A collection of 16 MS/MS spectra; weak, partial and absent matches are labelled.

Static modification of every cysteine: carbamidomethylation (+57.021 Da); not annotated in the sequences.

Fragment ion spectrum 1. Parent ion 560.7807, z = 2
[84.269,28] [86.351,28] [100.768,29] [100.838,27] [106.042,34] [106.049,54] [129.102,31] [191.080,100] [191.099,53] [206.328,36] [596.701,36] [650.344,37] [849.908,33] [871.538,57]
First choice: KGM(ox)QVGSGGQR
Reliability: 55%
Marked peaks: no ion series assigned

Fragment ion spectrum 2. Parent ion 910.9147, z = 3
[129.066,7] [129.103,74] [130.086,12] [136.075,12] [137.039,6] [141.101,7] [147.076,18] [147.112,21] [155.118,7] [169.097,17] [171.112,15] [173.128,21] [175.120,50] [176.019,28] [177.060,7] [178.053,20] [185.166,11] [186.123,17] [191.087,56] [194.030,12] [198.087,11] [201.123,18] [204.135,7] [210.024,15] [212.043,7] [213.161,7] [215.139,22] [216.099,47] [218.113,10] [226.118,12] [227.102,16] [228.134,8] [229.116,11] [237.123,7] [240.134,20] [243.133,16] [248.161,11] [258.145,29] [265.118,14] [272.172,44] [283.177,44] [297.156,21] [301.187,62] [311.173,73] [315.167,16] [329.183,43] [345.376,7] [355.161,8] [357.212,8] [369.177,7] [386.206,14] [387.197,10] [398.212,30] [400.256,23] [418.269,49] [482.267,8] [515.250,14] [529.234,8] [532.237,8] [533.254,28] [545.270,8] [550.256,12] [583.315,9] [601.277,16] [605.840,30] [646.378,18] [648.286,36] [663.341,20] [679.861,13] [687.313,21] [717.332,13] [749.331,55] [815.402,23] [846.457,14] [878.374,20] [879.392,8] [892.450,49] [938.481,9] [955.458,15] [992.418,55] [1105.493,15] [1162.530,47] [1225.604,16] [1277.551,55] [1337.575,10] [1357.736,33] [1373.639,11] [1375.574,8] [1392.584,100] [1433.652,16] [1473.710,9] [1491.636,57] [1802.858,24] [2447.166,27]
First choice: unassigned

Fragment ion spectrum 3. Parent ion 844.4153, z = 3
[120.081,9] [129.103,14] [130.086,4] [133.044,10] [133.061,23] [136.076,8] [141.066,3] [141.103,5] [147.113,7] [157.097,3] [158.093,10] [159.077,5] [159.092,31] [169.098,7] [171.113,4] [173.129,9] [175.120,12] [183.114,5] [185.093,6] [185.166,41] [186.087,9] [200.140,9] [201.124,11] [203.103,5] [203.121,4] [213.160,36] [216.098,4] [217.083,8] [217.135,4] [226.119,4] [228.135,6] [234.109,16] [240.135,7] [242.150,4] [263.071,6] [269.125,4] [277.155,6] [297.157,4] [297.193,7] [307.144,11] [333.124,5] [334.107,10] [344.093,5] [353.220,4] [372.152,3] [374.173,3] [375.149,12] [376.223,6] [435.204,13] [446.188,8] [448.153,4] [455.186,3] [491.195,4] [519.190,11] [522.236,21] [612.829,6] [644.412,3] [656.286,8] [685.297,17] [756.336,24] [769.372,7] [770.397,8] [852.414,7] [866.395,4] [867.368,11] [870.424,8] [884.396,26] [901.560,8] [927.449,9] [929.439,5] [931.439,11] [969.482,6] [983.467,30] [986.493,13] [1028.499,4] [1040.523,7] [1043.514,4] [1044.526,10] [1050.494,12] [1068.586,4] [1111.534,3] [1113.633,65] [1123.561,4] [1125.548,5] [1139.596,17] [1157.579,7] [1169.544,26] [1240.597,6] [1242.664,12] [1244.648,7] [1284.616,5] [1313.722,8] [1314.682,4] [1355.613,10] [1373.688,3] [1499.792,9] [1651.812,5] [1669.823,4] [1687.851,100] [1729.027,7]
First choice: unknown

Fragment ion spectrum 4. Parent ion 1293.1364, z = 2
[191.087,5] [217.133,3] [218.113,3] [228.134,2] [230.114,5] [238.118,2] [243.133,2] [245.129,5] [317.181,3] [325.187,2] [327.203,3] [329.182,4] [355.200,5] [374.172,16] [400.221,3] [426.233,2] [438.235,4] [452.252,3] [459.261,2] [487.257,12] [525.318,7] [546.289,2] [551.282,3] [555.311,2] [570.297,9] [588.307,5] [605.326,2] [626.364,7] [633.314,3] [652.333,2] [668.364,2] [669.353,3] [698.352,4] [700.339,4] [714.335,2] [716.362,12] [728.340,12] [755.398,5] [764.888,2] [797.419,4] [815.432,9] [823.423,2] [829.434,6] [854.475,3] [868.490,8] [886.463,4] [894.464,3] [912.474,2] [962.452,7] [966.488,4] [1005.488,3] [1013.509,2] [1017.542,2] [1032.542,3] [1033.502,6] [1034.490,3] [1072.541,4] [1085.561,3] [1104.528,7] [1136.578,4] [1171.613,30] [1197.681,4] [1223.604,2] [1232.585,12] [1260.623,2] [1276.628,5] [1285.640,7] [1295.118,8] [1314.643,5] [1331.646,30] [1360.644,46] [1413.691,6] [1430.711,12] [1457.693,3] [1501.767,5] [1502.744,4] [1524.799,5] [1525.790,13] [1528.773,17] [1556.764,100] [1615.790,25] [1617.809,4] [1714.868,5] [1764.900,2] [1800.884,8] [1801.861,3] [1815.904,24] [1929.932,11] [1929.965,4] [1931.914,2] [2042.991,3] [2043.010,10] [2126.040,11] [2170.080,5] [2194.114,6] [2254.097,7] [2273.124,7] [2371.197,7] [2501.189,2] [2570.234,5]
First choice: no peptide assigned

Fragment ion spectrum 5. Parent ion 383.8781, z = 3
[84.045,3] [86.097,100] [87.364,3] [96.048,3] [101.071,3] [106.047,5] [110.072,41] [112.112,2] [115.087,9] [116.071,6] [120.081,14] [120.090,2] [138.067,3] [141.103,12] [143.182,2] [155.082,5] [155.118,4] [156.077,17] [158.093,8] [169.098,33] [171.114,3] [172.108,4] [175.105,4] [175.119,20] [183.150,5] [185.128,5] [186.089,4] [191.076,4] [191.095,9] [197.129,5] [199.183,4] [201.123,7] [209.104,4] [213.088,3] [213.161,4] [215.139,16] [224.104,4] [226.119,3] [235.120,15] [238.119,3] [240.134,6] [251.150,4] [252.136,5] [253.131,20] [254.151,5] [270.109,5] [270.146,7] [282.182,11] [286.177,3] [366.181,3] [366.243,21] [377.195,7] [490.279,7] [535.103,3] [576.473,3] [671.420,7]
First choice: none found

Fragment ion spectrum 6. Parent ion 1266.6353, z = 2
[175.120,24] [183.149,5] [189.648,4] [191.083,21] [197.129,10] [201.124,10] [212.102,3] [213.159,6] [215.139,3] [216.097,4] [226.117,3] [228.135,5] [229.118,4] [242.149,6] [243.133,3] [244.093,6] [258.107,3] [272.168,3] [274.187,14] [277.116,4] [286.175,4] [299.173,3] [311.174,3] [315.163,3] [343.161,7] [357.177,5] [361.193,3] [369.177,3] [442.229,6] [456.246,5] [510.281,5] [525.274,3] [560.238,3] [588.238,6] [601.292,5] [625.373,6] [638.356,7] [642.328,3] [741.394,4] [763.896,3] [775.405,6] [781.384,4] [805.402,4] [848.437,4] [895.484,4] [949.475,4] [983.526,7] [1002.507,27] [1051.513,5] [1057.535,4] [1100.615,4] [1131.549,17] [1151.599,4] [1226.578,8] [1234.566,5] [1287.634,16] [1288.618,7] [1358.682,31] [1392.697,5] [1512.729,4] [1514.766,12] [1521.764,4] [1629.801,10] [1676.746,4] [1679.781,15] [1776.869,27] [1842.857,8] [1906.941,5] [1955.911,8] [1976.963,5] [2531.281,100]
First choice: QLAELAGRETGGANGSATADHRPPR
Reliability: 80%
Marked peaks:
175.12	y1
272.17	y2
848.44	y7
1906.94	y19
242.15	b2
442.23	b4
1512.73	b16
1002.51	y9-H2O
1676.75	y17-NH3

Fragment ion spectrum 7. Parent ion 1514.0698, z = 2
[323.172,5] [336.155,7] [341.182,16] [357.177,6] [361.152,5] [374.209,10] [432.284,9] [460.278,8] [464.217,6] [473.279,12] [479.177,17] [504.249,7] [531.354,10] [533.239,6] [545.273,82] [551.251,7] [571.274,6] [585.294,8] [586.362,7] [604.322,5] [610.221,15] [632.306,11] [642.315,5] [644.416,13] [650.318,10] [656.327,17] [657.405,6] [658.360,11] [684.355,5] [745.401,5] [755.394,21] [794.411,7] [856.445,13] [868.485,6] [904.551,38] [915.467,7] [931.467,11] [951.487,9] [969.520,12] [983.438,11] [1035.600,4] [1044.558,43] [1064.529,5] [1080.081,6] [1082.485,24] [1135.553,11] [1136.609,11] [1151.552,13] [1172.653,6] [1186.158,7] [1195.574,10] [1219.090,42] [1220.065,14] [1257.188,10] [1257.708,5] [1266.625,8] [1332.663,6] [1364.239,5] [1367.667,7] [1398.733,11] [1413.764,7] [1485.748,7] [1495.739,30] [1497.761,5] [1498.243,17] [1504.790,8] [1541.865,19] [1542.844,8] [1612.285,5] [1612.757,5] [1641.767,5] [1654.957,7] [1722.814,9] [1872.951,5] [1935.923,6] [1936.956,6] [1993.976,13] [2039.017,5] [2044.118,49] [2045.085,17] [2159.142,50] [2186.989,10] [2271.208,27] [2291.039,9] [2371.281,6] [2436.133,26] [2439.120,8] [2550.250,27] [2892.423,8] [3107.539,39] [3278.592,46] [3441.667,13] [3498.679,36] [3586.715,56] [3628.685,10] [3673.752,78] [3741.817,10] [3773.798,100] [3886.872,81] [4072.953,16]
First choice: none found

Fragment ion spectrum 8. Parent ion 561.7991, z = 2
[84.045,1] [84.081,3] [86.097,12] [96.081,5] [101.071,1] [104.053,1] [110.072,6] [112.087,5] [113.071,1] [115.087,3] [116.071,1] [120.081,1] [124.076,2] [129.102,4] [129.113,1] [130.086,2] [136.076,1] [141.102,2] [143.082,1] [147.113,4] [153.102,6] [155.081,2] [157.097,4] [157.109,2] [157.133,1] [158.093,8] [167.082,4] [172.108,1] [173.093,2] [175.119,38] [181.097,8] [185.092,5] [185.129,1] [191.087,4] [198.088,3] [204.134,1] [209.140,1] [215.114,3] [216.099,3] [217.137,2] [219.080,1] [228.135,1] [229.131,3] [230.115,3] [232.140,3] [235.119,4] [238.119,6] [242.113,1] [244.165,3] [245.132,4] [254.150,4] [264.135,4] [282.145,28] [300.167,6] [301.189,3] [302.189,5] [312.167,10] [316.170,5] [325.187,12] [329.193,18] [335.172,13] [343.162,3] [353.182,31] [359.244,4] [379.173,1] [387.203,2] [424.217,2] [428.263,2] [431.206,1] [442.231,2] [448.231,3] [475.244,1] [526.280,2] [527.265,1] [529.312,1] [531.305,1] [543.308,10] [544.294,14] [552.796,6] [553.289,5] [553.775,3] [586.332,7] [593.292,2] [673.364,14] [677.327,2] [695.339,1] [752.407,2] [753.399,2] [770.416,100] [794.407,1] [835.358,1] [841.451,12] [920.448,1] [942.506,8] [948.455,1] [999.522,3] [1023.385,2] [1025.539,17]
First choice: unidentified

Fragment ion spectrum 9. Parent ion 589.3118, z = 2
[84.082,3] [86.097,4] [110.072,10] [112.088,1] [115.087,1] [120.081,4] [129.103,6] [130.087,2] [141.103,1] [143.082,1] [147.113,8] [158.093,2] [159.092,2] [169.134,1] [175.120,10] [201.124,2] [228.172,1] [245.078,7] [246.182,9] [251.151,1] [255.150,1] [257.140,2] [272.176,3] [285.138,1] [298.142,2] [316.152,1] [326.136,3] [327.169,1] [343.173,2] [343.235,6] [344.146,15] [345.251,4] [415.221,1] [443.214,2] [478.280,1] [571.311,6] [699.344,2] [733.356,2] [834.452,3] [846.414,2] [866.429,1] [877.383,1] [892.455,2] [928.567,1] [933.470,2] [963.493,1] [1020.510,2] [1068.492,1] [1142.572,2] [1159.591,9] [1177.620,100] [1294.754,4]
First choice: unidentified

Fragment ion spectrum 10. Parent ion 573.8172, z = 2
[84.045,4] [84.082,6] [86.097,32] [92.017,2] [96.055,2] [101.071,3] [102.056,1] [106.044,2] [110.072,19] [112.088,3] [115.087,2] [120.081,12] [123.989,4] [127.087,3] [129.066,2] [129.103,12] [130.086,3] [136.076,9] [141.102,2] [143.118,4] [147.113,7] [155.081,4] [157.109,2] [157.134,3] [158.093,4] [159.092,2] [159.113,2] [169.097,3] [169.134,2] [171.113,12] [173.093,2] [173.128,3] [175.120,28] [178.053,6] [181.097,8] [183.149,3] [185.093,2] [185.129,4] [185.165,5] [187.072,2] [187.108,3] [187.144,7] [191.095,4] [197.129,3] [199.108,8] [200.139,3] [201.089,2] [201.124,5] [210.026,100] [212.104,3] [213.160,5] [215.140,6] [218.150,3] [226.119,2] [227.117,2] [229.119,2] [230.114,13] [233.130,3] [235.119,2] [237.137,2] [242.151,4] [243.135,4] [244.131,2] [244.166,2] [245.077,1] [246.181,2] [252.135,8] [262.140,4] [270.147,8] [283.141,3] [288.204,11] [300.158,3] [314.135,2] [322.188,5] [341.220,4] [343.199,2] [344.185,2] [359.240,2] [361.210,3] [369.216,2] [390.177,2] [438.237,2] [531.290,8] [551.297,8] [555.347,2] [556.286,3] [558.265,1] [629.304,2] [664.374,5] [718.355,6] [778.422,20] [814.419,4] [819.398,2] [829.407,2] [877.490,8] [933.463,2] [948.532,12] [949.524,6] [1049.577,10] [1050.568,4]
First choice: not identified

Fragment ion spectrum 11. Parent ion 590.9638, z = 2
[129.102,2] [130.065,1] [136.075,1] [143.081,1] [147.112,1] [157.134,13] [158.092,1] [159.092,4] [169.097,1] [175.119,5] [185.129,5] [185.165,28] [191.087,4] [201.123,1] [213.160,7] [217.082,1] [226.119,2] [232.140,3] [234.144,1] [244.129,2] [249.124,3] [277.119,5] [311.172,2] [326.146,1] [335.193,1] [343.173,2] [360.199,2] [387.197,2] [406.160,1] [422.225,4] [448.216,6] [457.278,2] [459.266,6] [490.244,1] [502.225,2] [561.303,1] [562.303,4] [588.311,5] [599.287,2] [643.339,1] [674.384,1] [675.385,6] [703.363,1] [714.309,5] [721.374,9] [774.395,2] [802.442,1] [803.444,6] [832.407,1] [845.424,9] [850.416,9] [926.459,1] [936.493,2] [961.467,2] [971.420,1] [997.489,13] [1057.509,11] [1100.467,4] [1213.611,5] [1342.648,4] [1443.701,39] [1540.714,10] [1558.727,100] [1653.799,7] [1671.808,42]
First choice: not identified

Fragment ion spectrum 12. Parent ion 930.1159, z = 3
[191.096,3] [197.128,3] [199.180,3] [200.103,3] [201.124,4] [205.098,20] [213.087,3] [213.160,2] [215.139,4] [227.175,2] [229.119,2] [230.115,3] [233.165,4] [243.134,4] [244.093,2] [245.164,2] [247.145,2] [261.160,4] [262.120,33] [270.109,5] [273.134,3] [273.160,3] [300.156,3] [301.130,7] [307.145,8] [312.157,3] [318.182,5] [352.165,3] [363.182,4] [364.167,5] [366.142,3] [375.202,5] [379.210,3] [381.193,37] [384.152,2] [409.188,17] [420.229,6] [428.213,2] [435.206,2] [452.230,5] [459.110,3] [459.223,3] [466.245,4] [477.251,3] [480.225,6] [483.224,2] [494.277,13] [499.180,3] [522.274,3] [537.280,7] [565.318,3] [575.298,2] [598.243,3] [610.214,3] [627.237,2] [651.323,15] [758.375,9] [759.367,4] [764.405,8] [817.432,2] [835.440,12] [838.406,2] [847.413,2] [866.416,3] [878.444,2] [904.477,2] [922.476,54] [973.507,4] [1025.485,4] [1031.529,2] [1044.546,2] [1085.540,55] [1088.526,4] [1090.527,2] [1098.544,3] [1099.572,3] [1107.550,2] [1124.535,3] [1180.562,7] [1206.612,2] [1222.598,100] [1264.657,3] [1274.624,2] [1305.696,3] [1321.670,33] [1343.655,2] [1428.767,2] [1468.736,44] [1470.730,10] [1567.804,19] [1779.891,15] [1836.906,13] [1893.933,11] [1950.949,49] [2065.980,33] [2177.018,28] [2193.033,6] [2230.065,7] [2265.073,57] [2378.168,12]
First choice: none found

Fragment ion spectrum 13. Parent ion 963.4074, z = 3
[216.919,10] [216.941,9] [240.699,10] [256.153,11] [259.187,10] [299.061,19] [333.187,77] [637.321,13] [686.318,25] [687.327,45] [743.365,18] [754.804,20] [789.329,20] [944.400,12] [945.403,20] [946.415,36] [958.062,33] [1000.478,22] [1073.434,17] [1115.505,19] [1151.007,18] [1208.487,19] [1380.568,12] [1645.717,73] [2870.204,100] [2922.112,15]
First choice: SGGSGQDHQHHDHQHQDEQPEAEAAR
Reliability: 60%
Marked peaks:
743.37	y7
1000.48	y9
1115.51	y10
1645.72	y14
1380.57	b13
754.80	b14^2+
1073.43	b19^2+

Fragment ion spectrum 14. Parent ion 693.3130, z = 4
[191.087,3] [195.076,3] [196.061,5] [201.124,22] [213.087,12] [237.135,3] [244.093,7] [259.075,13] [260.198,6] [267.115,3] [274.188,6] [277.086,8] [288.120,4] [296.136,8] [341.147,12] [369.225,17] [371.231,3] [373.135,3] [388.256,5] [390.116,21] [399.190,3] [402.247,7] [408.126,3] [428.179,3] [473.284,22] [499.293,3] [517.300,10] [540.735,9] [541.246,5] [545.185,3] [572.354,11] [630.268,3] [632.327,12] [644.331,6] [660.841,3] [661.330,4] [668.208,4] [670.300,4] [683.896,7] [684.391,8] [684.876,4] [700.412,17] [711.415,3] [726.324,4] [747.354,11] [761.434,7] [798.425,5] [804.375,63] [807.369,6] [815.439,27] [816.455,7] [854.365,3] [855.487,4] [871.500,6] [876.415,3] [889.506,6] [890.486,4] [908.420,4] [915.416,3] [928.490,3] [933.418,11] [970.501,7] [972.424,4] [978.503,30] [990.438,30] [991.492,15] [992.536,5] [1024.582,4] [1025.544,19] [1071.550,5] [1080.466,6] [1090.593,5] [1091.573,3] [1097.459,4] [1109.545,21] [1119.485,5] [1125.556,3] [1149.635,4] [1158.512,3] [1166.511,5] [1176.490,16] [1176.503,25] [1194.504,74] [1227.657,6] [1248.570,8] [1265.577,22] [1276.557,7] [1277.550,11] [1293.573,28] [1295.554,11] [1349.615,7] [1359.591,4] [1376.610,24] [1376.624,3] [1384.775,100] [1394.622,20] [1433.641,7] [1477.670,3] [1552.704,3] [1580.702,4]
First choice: VTPDQSIEHTGDNVTGEGEGDDEQIK
Reliability: 99%
Calculated monoisotopic mass: 2769.2213 Da; Explained intensity: 30%; Taxon: Streptomyces rimosus
Marked peaks:
260.20	y2
388.26	y3
517.30	y4
632.33	y5
747.35	y6
804.38	y7
933.42	y8
990.44	y9
1119.49	y10
1176.50	y11
1277.55	y12
1376.62	y13
201.12	b2
1394.62	b13
371.23	y3-NH3
499.29	y4-H2O
915.42	y8-H2O
972.42	y9-H2O
1359.59	y13-NH3
1276.56	y24-H2O^2+
1376.61	b13-H2O
244.09	internal-GEG
288.12	internal-TGE
296.14	internal-HTG
341.15	internal-PDQ
373.14	internal-DEQ
428.18	internal-PDQS

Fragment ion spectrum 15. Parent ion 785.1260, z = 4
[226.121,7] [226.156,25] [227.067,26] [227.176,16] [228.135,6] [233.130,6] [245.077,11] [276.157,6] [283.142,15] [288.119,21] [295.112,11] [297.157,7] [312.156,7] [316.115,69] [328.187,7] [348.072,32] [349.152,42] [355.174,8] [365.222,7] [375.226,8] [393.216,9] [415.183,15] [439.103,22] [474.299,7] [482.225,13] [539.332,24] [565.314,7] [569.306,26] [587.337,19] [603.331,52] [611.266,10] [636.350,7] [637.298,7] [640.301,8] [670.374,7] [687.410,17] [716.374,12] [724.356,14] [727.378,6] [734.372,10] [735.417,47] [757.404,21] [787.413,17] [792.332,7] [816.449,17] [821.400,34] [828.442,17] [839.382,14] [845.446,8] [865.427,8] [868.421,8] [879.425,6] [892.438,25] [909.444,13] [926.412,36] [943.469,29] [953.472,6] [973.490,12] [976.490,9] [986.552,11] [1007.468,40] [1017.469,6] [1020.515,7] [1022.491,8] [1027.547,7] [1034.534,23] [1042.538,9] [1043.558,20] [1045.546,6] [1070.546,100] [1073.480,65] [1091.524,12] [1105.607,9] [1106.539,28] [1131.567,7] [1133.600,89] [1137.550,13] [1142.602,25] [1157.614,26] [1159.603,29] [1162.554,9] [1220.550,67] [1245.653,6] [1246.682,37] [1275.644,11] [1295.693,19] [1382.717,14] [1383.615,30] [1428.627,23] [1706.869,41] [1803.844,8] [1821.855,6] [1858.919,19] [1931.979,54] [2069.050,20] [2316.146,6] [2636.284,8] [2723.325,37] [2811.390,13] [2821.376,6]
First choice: (ac)-SDAVSSTMTFHPQPAGGEPKPWAFPAPER
Reliability: 90%
Calculated monoisotopic mass: 3136.4713 Da; Explained intensity: 27%; Taxon: Streptomyces rimosus
Marked peaks:
569.31	y5
716.37	y6
787.41	y7
973.49	y8
1070.55	y9
1295.69	y11
1706.87	y16
1931.98	y18
2069.05	y19
2636.28	y24
879.43	y24^3+
2723.33	y25
245.08	b2
316.12	b3
415.18	b4
227.07	b2-H2O
288.12	a3
226.12	internal-PAG
283.14	internal-PAGG
297.16	internal-QPA

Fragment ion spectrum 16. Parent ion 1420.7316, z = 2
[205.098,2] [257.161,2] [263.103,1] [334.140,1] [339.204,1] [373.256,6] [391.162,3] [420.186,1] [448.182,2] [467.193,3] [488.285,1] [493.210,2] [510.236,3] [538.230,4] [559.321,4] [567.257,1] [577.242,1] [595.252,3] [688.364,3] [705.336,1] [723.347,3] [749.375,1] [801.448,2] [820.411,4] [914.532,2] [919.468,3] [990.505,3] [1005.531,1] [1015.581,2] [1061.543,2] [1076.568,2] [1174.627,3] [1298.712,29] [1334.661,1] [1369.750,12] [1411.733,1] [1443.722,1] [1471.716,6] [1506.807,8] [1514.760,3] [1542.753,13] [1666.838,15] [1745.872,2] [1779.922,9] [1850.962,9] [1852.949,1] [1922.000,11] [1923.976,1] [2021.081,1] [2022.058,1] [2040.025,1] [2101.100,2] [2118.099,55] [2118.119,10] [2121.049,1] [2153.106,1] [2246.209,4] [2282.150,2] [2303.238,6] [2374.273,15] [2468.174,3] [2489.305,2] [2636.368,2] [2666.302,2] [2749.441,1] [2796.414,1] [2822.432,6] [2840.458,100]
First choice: GFFDAGKPVAAICHAPWTLIEADVVR
Reliability: 99%
Calculated monoisotopic mass: 2839.4480 Da; Explained intensity: 79%; Taxon: Streptomyces rimosus
Marked peaks:
373.26	y3
488.29	y4
559.32	y5
688.36	y6
801.45	y7
914.53	y8
1015.58	y9
1298.71	y11
1369.75	y12
1506.81	y13
1666.84	y14
1779.92	y15
1850.96	y16
1922.00	y17
2021.08	y18
2118.12	y19
2246.21	y20
2303.24	y21
2374.27	y22
2489.31	y23
2636.37	y24
205.10	b2
467.19	b4
538.23	b5
595.25	b6
723.35	b7
919.47	b9
990.51	b10
1061.54	b11
1174.63	b12
1334.66	b13
1471.72	b14
1542.75	b15
2040.03	b19
2153.11	b20
2282.15	b21
257.16	y2-NH3
2101.10	y19-NH3
577.24	b6-H2O
705.34	b7-H2O
510.24	a5
567.26	a6
1443.72	a14
1514.76	a15
1411.73	precursor-H2O^2+
2840.46	precursor
263.10	internal-FD
334.14	internal-FDA
339.20	internal-PVAA
391.16	internal-FDAG

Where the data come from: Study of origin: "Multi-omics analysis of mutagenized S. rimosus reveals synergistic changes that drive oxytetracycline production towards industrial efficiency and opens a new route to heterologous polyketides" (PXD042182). The sample was taken from Streptomyces rimosus subsp. rimosus. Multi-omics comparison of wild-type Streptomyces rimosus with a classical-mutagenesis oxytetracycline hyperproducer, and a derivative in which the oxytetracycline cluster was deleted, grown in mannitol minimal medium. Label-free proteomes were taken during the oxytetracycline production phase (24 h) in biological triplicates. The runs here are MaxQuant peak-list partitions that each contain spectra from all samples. Proteins were proteolysed with trypsin. Instrument: Q Exactive HF. The peak lists were processed by MaxQuant, which moves fragments of known charge to their 1+ m/z.